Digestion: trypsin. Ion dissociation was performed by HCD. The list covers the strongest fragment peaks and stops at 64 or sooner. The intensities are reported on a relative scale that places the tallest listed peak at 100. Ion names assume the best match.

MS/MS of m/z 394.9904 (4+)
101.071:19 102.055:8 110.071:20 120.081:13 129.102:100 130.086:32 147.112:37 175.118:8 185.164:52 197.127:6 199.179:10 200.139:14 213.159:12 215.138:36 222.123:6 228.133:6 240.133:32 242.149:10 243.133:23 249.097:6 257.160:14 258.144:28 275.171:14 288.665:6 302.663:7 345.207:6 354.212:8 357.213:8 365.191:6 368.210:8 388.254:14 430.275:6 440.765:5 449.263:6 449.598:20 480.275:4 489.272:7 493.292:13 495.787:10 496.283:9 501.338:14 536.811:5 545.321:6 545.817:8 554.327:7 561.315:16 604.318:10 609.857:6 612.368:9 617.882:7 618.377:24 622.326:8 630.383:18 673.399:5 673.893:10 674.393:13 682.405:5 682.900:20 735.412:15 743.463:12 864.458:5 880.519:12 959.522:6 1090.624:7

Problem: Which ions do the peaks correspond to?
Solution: 129.102 [y1-H2O] | 185.164 [a2] | 147.112 [y1] | 215.138 [int. IE-CO] | 130.086 [y1-NH3] | 258.144 [y2-NH3] | 618.377 [y10++] | 243.133 [int. IE] | 682.900 [y11++] | 110.071 [imm. H] | 101.071 [imm. Q] | 630.383 [y5] | 257.160 [y2-H2O] | 200.139 [int. VQ-CO] | 501.338 [y4] | 275.171 [y2] | 388.254 [y3] | 674.393 [y11-H2O++ isotope] | 493.292 [y12+++] | 880.519 [y7] | 213.159 [b2] | 743.463 [y6] | 673.893 [y11-H2O++] | 242.149 [int. LQ] | 496.283 [y8-NH3++] | 102.055 [imm. E] | 545.817 [y9-NH3++] | 357.213 [int. EKV] | 1090.624 [y9-NH3] | 554.327 [y9++] | 228.133 [int. VQ] | 365.191 [int. VQH] | 609.857 [y10-NH3++] | 440.765 [y7++]

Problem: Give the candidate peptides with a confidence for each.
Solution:
1) VIEKVQHIQ(deam)LLQK (very strong, 99%)